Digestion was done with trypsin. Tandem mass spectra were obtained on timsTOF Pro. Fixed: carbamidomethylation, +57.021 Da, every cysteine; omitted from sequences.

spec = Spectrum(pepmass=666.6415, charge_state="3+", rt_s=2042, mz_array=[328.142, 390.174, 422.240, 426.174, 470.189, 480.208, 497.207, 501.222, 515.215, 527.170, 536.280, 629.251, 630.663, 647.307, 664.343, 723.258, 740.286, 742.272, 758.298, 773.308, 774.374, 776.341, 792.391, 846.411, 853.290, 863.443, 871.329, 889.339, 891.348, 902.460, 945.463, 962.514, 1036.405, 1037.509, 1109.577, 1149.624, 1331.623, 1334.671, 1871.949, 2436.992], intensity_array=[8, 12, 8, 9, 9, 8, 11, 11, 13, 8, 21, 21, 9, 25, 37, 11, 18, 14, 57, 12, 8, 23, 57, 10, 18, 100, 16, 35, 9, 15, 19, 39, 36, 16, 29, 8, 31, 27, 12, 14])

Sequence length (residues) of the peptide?
17 residues.

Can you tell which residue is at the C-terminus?
Lysine [K].

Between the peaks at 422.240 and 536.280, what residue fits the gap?
The peaks are 114.040 apart, matching asparagine (N) with residue mass 114.043.

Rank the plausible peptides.
QDEAANEMFVAQQNFQK (high)

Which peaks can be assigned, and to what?
422.24 (y3) | 497.21 (b5-H2O) | 515.22 (b5) | 536.28 (y4) | 629.25 (b6) | 647.31 (y5-NH3) | 664.34 (y5) | 740.29 (b7-H2O) | 758.30 (b7) | 792.39 (y6) | 846.41 (y7-NH3) | 863.44 (y7) | 871.33 (b8-H2O) | 889.34 (b8) | 945.46 (y8-NH3) | 962.51 (y8) | 1036.41 (b9) | 1109.58 (y9)

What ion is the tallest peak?
m/z 863.443 corresponds to y7, i.e. the last 7 residues (AQQNFQK), charge 1+.

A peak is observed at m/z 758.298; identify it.
The annotation at m/z 758.298 is b7, which stands for the first 7 residues (QDEAANE), charge 1+.

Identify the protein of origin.
Uncharacterized protein (BKM63_02455, A0A1J7CND5), residues 86 to 102; it is shared, with other genes numbering 1.